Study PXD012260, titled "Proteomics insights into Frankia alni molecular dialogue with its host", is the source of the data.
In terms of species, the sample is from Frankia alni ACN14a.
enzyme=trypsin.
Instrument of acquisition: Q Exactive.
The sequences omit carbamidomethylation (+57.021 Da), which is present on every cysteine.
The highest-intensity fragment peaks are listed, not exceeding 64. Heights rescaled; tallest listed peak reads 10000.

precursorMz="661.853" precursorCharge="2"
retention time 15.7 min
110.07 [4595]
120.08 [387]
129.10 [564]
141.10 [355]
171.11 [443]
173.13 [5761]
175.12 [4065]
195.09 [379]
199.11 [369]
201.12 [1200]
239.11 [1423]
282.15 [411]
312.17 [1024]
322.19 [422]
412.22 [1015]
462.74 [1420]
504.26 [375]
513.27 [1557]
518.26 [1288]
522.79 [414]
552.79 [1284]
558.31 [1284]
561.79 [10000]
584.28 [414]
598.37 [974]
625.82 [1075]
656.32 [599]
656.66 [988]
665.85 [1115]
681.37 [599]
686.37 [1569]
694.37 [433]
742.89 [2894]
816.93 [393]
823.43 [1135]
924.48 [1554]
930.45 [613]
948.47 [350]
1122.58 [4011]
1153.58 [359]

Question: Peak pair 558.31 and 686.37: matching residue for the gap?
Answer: The separation is 128.06, consistent with glutamine (Q) at residue mass 128.06.

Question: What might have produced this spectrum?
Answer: {"TVPTTHQHVFR": "99%"}

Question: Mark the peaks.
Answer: immonium H (110.07); immonium F (120.08); int PT-CO (171.11); a2 (173.13); y1 (175.12); int PT (199.11); b2 (201.12); int TH (239.11); y2 (322.19); y6^2 (412.22); y7^2 (462.74); y8-H2O^2 (504.26); y8^2 (513.27); y9-H2O^2 (552.79); y4 (558.31); y9^2 (561.79); y5 (686.37); y6 (823.43); y7 (924.48); y9 (1122.58)

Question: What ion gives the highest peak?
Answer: m/z 561.79 represents y9^2, namely the last 9 residues (PTTHQHVFR), charge 2+.

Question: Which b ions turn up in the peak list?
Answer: b2.

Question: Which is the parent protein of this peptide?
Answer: RNA helicase (rhlE, Q0RCZ1), residues 195 to 205.

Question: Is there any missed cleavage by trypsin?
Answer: The peptide contains none.